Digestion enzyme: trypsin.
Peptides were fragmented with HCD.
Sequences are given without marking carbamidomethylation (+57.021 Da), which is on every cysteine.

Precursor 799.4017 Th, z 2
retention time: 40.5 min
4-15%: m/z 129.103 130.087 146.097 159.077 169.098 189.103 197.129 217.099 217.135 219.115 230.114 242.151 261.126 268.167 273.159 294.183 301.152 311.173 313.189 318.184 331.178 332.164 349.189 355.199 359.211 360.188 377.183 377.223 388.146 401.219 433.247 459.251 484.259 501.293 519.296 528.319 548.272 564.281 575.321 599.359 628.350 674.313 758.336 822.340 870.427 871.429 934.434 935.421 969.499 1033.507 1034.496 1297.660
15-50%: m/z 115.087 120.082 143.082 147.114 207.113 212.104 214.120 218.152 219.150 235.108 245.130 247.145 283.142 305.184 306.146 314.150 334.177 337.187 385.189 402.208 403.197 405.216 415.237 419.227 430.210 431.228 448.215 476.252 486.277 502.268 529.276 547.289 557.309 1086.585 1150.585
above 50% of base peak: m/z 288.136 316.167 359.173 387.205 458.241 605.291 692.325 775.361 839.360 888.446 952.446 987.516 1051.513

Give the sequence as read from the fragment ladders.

The precursor, m/z 799.4017 with charge state 2+, has neutral mass 1596.789 Da.

The y-ion series, read from the C-terminus, with a start of 19.018 (water plus a proton):
y1 147.114: +128.096 = K
y2 218.152: +71.038 = A
y3 305.184: +87.032 = S
y4 419.227: +114.043 = N
y5 548.272: +129.045 = E
y6 605.291: +57.019 = G
y7 692.325: +87.034 = S
y8 839.360: +147.035 = M(+15.99)
y9 952.446: +113.086 = L/I
y10 1051.513: +99.067 = V
y11 1150.585: +99.072 = V
y12 1297.660: +147.075 = F
From the last y ion to the intact peptide (MH+): 300.14 = perhaps H + Y, or N + W (order unknown)

b-ion ladder, read starting at the N-terminus, from a single proton (1.007):
b2 143.082: +142.075 = a mass that would fit A + A
b3 214.120: +71.038 = A
b4 301.152: +87.032 = S
b6 547.289: +246.137 = perhaps F + V (order unknown)

These steps get as far as <gap 142.075>ASFVVLM[+15.9949]SGENSAK, leaving the gaps open. Leu and Ile weigh the same, so both are written L.

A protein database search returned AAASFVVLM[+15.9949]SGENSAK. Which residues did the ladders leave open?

AA accounts for the 142.075 gap (calc. 142.074).
Whole peptide: calculated 1596.782 Da, measured 1596.789.

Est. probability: 99%
Matched peaks:
a2 115.087
imm(F) 120.082
y1-H2O 129.103
y1-NH3 130.087
b2 143.082
y1 147.114
int AS 159.077
int SF-CO 207.113
int AAS-H2O 212.104
b3 214.120
int SF-H2O 217.099
y2 218.152
int FV-CO 219.150
int AAS 230.114
int SF 235.108
int FV 247.145
int LM[+15.9949] 261.126
a4 273.159
b4-H2O 283.142
int ASF-H2O 288.136
b4 301.152
y3 305.184
int ASF 306.146
int SFV-H2O 316.167
int SFV 334.177
int AASF 377.183
int SGEN 388.146
y4-H2O 401.219
int ASFV 405.216
y4 419.227
b5-H2O 430.210
int SFVV 433.247
a6 519.296
b6-H2O 529.276
b6 547.289
y5 548.272
y6 605.291
b7-H2O 628.350
y7-H2O 674.313
y7 692.325
y8-CH4SO 775.361
y8-NH3 822.340
y8 839.360
y9-CH4SO 888.446
y9-H2O 934.434
y9-NH3 935.421
y9 952.446
y10-CH4SO 987.516
y10-H2O 1033.507
y10-NH3 1034.496
y10 1051.513
y11-CH4SO 1086.585
y11 1150.585
y12 1297.660